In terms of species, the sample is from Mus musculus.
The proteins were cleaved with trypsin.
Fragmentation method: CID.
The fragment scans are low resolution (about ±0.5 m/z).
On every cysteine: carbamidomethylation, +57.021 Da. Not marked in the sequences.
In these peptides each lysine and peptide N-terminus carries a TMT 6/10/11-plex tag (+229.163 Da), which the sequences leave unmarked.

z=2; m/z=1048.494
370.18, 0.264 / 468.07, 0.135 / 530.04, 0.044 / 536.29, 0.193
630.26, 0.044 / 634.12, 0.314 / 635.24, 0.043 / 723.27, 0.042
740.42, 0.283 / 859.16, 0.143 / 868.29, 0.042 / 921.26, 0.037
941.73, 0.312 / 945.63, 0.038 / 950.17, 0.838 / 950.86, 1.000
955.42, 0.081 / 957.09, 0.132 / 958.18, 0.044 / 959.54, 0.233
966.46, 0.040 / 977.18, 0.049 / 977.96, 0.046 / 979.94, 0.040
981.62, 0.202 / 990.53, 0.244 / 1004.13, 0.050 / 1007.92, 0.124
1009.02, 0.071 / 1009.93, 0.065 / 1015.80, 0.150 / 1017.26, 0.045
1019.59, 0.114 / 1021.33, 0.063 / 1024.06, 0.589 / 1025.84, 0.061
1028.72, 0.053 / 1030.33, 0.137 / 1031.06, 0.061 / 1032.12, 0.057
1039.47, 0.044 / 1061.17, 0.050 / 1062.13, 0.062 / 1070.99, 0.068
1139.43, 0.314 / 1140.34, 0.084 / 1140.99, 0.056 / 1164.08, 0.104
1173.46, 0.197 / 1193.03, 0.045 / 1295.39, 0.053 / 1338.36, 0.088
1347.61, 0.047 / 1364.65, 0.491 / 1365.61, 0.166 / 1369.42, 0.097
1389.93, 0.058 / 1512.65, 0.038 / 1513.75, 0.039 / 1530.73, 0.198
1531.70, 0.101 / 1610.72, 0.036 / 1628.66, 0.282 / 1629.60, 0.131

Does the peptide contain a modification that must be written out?
Yes, it bears phosphorylation on S2 and phosphorylation on S4.

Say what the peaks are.
530.04 is y4, 740.42 is y6 +PL, 868.29 is y7 +Q, 955.42 is y8 +S, 1139.43 is y10 +PS, 1364.65 is y12 +PQ, 1628.66 is y14 +PS[+79.9663], 468.07 is b2 +AS[+79.9663], 957.09 is b6, 723.27 is y6-NH3, 1347.61 is y12-NH3, 1513.75 is y13-H2O, 1530.73 is y14-H3PO4, 1610.72 is y14-H2O, 370.18 is b2-H3PO4, 634.12 is b4-H3PO4, 859.16 is b6-H3PO4, 1338.36 is b10-H2O, 1039.47 is prec-H2O 2+, 635.24 is b4-H3PO4 isotope, 958.18 is b6 isotope, 1140.34 is y10 isotope, 1365.61 is y12 isotope, 1629.60 is y14 isotope

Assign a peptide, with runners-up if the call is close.
* AS[+79.9663]PS[+79.9663]PQPSSQPLQINR | 0.99

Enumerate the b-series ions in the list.
b2 and b6.

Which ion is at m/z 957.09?
Peak m/z 957.09 -> b6: the first 6 residues (ASPSPQ), charge 1+.

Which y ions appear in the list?
y4, y6, y7, y8, y10, y12 and y14.